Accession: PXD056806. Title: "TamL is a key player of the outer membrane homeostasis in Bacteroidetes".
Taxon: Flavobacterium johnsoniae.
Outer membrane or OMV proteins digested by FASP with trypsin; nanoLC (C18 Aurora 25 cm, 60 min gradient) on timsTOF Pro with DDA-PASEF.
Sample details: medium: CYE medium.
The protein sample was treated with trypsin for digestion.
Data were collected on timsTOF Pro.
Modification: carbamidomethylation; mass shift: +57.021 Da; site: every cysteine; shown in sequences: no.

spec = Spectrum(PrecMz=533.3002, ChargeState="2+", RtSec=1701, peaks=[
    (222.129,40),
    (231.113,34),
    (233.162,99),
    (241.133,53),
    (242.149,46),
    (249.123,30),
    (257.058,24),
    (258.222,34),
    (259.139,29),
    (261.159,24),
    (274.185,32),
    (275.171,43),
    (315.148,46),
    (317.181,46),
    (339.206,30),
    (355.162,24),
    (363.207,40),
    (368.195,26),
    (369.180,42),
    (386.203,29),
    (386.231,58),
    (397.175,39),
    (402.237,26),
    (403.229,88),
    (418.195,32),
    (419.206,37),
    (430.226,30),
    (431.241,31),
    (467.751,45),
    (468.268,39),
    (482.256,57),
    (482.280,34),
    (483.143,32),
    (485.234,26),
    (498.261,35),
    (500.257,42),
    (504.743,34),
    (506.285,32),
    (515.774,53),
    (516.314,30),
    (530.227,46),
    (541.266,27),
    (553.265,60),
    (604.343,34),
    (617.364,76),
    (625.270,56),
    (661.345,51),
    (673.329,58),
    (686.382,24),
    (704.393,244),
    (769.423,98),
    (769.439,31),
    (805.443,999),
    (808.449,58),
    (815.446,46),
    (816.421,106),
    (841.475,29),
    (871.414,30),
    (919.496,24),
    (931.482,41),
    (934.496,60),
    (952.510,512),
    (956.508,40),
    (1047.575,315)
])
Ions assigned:
y2 275.171
y3 403.229
y4 516.314
y5 617.364
y6 704.393
y7 805.443
y8 952.510
b2 261.159
b8 919.496
y3-17 386.203
y6-18 686.382
y8-18 934.496
y8-18^2 467.751
a2 233.162
FT-18 internal 231.113
IQ internal 242.149
FT internal 249.123
STIQ internal 430.226
Proposed peptides:
1. IFTSTIQQK - very strong
Modified residues: none
Formula: C48H80N12O15
Calculated mass: 1064.5866 Da
Precursor mass error: -0.7 ppm
Intensity explained: 53%
Cleavages seen: 8 of 8
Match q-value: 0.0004
Measured neutral mass: 1064.586 Da